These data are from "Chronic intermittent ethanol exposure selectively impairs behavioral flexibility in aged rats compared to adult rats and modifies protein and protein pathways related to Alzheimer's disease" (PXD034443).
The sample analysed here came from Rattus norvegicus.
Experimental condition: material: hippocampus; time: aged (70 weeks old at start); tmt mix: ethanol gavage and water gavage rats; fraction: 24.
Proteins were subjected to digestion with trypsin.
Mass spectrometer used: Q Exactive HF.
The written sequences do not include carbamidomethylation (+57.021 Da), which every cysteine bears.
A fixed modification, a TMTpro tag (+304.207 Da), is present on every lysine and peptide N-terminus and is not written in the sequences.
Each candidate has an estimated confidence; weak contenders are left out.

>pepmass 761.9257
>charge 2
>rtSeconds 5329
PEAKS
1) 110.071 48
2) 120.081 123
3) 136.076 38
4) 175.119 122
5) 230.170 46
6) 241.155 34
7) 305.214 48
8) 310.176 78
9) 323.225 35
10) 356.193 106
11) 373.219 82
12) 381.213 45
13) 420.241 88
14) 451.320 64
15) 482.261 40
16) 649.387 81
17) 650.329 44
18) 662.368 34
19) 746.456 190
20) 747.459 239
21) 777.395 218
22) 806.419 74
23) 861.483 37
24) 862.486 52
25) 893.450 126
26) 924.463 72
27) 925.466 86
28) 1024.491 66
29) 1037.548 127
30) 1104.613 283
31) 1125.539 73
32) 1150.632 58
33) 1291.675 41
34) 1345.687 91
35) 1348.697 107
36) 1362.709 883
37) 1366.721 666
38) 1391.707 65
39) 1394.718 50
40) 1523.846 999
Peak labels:
  175.119 y(1)
  373.219 y(3)
  746.456 y(6)
  861.483 y(7)
  420.241 b(1)
  662.368 b(3)
  777.395 b(4)
  924.463 b(5)
  1037.548 b(6)
  1150.632 b(7)
  356.193 y(3)-NH3
  120.081 imm F
  305.214 tag ion
Leading candidate: DIEDFLLPTR (confidence 99%)
Modified residues: only the fixed ones; Matched intensity: 23%; Backbone bonds with an ion: 7 of 9; From protein: Interleukin-1 receptor accessory protein-like 1 (Il1rapl1, P59824); Location: 166-175; Precursor neutral mass: 1521.837 Da; Stretches of unproven order: I2-E3, P8-T9